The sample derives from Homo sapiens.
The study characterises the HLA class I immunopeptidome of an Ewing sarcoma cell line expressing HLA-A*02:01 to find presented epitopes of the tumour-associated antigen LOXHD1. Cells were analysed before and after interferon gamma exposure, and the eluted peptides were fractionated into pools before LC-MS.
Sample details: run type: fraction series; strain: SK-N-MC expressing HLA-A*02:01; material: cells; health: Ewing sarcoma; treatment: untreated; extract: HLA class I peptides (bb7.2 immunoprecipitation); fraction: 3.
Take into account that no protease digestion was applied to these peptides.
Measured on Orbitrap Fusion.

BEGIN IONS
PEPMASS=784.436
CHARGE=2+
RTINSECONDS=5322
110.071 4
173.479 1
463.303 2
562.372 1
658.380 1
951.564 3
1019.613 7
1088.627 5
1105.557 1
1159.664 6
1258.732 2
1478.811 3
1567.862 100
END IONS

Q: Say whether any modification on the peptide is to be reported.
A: None to report.

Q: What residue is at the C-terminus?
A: Alanine, A.

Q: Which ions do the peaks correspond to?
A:
463.303: b4
562.372: b5
951.564: b8
1088.627: b9
1159.664: b10
1258.732: b11
658.380: b12++
1478.811: b13
1567.862: parent
110.071: imm. H

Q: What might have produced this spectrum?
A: VLLHVLFEHAVGYA
Confidence: 0.99

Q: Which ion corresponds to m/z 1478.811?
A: m/z 1478.811: b13, the first 13 residues (VLLHVLFEHAVGY), charge 1+.

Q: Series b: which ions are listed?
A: b4, b5, b8, b9, b10, b11, b12 and b13.

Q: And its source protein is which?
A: Nucleolar protein 56 (NOP56, O00567), residues 2 to 15.